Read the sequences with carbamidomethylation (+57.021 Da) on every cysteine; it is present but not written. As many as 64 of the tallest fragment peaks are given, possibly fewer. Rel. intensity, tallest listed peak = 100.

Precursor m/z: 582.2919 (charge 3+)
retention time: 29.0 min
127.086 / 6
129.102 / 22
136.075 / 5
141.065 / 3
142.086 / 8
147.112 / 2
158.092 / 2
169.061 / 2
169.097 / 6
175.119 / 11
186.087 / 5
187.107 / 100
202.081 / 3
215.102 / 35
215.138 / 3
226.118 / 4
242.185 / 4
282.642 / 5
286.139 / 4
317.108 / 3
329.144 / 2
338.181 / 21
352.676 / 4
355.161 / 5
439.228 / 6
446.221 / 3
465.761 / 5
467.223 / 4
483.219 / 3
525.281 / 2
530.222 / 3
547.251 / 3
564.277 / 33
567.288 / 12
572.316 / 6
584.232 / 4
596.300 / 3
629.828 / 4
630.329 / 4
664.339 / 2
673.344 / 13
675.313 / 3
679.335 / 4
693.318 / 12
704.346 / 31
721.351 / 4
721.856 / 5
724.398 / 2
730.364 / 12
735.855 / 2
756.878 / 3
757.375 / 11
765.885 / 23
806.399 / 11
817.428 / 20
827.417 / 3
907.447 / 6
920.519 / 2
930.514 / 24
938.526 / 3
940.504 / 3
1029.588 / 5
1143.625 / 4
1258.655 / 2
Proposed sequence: DVANSDNVLLHQYTR (99%)
Modifications: none; Elemental formula: C74H117N23O26; Monoisotopic mass: 1743.8540 Da; Error: -0.1 ppm; Matched intensity: 65%; Bonds covered: 12 of 14; Observed mass: 1743.854 Da; Residues the ladder does not order: D1-V2, Y13-T14
Assignments: 175.119 -> y1 | 439.228 -> y3 | 567.288 -> y4 | 704.346 -> y5 | 352.676 -> y5 2+ | 817.428 -> y6 | 930.514 -> y7 | 465.761 -> y7 2+ | 1029.588 -> y8 | 1143.625 -> y9 | 572.316 -> y9 2+ | 1258.655 -> y10 | 629.828 -> y10 2+ | 673.344 -> y11 2+ | 730.364 -> y12 2+ | 765.885 -> y13 2+ | 215.102 -> b2 | 286.139 -> b3 | 158.092 -> y1-NH3 | 664.339 -> y11-H2O 2+ | 721.856 -> y12-NH3 2+ | 756.878 -> y13-H2O 2+ | 757.375 -> y13-NH3 2+ | 584.232 -> b6-H2O | 187.107 -> a2 | 186.087 -> int. AN | 202.081 -> int. NS | 317.108 -> int. NSD | 329.144 -> int. DNV | 136.075 -> immonium Y | 630.329 -> y10 2+ 13C
Probably co-isolated: LKPQEQLTLEPYER, charge 3, m/z 581.98; its peaks: 242.185 -> b2 | 467.223 -> y3 | 564.277 -> y4 | 693.318 -> y5 | 724.398 -> b6 | 806.399 -> y6 | 907.447 -> y7 | 938.526 -> b8

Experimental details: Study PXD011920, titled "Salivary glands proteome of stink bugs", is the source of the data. Sample conditions: material: salivary glands (mature females); extract: soluble protein, trypsin digest. Proteins were cut into peptides with trypsin. Tandem mass spectra were obtained on Q Exactive Plus.